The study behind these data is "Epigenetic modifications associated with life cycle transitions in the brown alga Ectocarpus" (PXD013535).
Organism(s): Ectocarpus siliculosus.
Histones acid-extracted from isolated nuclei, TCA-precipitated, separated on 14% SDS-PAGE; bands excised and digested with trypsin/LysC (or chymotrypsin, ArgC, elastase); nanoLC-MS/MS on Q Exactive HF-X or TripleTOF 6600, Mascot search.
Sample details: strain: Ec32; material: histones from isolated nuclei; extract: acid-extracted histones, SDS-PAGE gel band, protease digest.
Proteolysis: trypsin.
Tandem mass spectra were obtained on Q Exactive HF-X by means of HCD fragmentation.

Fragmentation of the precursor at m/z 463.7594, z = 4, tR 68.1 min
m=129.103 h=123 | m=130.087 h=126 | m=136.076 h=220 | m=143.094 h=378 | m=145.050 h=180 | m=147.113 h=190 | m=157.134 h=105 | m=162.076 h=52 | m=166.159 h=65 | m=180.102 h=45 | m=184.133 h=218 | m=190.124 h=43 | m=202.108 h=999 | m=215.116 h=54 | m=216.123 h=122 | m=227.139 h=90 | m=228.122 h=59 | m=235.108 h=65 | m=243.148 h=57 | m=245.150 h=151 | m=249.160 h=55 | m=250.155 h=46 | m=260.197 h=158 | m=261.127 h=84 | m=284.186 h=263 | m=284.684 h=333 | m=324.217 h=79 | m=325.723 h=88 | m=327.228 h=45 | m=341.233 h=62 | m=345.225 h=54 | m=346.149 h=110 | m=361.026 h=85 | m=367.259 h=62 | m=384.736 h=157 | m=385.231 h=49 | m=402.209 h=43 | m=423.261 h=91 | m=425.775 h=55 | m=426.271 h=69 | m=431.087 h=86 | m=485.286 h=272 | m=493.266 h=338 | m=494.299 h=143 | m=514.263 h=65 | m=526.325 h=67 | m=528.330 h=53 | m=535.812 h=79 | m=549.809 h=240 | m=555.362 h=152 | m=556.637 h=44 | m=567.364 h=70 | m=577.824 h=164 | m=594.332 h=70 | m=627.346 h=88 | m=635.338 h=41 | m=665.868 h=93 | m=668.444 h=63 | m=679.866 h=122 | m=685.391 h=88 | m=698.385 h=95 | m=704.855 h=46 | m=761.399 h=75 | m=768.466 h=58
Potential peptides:
1. ALRLEDMRIPYAYLK (0.99)
Mods: none | Chemical formula: C85H138N22O22S | Precursor mass error: +0.4 ppm | Share of listed intensity explained: 30% | Bonds covered: 11 of 14 | Observed mass: 1851.008 Da
Fragment matches: y1-H2O (129.10); y1-NH3 (130.09); Y immonium (136.08); y1 (147.11); a2 (157.13); y2 (260.20); b3 (341.23); y3 (423.26); b8++ (493.27); y4 (494.30); internal RLED (514.26); b9++ (549.81); y13+++ (556.64); y9++ (577.82); y14+++ (594.33); y10++ (635.34); b11++ (679.87); b6 (698.39)